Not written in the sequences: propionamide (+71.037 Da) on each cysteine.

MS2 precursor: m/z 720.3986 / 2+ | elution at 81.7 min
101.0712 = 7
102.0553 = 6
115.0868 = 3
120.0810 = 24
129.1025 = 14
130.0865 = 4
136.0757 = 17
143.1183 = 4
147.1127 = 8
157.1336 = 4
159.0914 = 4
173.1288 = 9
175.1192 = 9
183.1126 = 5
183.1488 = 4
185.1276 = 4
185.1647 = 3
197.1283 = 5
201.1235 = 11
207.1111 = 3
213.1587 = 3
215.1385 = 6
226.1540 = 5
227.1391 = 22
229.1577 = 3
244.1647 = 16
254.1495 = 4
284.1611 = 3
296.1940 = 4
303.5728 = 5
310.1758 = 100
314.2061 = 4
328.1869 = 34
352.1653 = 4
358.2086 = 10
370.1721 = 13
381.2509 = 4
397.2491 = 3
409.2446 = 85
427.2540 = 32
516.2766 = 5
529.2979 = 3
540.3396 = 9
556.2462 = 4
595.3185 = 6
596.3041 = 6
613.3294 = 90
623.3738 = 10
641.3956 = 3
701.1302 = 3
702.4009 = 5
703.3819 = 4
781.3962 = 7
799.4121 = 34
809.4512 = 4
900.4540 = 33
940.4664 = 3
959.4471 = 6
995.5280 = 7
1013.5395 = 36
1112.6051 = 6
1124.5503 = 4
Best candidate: [Formyl]-VVTVLTWPGTNPK
Posterior probability: 0.90
Mods: formylation on the N-terminus
Elemental formula: C67H106N16O19
Precursor mass error: +0.4 ppm
Bond coverage: 10 of 12
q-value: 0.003
From protein: N-acyl-aliphatic-L-amino acid amidohydrolase (ACY1, F6REA4)
Location: 59-71
Observed mass: 1438.783 Da
Residues whose order the peaks leave open: V1-V2, G9-T10
Fragment assignments: 129.1025: y(1)-18, 130.0865: y(1)-17, 147.1127: y(1), 159.0914: Imm-W, 173.1288: internal-VT-28, 183.1126: internal-VT-18, 185.1647: internal-VL-28, 197.1283: internal-LT-18, 201.1235: internal-VT, 213.1587: internal-VL, 215.1385: internal-LT, 226.1540: y(2)-18, 227.1391: b(2), 244.1647: y(2), 296.1940: internal-TVL-18, 310.1758: b(3)-18, 314.2061: internal-TVL, 328.1869: b(3), 358.2086: y(3), 370.1721: internal-PGTN, 409.2446: b(4)-18, 427.2540: b(4), 516.2766: y(5), 540.3396: b(5), 595.3185: y(6)-18, 596.3041: y(6)-17, 613.3294: y(6), 623.3738: b(6)-18, 781.3962: y(7)-18, 799.4121: y(7), 809.4512: b(7)-18, 900.4540: y(8), 995.5280: y(9)-18, 1013.5395: y(9), 1112.6051: y(10)

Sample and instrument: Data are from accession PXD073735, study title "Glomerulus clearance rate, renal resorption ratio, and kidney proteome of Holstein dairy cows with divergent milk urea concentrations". The sample under study is from Bos taurus. Conditions of this sample: strain: German Holstein; material: kidney cortex and medulla; medium: total mixed ration, 15% crude protein. Cleavage enzyme: trypsin. Instrument for these spectra: Q Exactive HF.